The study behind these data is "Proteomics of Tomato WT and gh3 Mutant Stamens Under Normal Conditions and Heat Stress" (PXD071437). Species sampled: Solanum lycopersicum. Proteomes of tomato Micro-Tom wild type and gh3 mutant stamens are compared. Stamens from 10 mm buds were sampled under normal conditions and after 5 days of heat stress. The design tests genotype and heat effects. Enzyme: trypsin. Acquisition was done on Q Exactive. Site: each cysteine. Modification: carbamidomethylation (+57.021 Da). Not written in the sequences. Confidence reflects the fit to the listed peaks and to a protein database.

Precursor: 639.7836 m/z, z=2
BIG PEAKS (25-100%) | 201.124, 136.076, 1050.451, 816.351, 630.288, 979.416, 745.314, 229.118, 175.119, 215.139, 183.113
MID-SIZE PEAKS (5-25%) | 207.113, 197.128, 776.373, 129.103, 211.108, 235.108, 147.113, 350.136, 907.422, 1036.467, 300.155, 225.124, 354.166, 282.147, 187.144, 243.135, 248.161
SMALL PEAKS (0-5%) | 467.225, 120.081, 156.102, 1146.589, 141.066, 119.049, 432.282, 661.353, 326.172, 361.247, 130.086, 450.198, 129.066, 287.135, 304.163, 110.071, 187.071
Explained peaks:
| m/z | ion |
|---|---|
| 175.119 | y1 +R |
| 304.163 | y2 +E |
| 467.225 | y3 +Y |
| 630.288 | y4 +Y |
| 745.314 | y5 +D |
| 816.351 | y6 +A |
| 979.416 | y7 +Y |
| 1050.451 | y8 +A |
| 229.118 | b2 +EV |
| 300.155 | b3 +A |
| 287.135 | y2-NH3 |
| 450.198 | y3-NH3 |
| 211.108 | b2-H2O |
| 282.147 | b3-H2O |
| 201.124 | a2 |
| 187.071 | internal-AD |
| 207.113 | internal-AY-CO |
| 235.108 | internal-AY |
| 350.136 | internal-YAD |
| 136.076 | Imm-Y |
Top hit: EVAYADYYER
Match confidence: 0.99
Modified residues: none
Theoretical neutral mass: 1277.5564 Da
Precursor error: -3.0 ppm
Bond coverage: 8 of 9
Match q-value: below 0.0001
Species: Solanum lycopersicum
Neutral mass: 1277.553 Da